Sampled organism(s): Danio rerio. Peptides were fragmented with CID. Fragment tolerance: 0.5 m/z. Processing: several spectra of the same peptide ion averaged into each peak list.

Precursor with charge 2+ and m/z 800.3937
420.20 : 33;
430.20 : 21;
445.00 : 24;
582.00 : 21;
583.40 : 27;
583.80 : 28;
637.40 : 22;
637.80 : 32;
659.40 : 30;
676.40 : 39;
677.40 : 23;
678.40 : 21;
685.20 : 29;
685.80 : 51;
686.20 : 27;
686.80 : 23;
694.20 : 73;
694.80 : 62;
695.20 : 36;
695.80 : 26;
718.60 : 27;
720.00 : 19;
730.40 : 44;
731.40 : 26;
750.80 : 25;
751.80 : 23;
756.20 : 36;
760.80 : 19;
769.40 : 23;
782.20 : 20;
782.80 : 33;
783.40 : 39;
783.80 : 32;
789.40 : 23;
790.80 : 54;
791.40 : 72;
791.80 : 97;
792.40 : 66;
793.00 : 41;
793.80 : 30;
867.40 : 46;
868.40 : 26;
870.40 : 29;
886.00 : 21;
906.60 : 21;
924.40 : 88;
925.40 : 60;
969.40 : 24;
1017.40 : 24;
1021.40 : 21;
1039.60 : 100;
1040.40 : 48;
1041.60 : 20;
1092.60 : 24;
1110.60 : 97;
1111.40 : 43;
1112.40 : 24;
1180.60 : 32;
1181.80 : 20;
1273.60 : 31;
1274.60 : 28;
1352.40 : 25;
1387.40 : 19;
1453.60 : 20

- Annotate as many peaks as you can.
  420.20 = y4, 583.40 = y5, 730.40 = y6, 867.40 = y7, 924.40 = y8, 1039.60 = y9, 1110.60 = y10, 1273.60 = y11, 637.40 = y11^2+, 694.80 = y12^2+, 750.80 = y13^2+, 676.40 = b6, 870.40 = b8, 1017.40 = b9, 1180.60 = b10, 1453.60 = b13, 1092.60 = y10-H2O, 659.40 = b6-NH3, 791.80 = p-H2O^2+, 731.40 = y6 M+1, 868.40 = y7 M+1, 925.40 = y8 M+1, 1040.40 = y9 M+1, 1111.40 = y10 M+1, 1274.60 = y11 M+1

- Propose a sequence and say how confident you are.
  1) VLNYADGHFYTATK	0.99

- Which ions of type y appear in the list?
  y4, y5, y6, y7, y8, y9, y10, y11, y12 and y13.

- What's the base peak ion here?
  The identity of the m/z 1039.60 peak is y9: the last 9 residues (DGHFYTATK), charge 1+.

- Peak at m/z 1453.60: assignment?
  At m/z 1453.60: b13, corresponding to the first 13 residues (VLNYADGHFYTAT), charge 1+.

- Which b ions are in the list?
  b6, b8, b9, b10 and b13.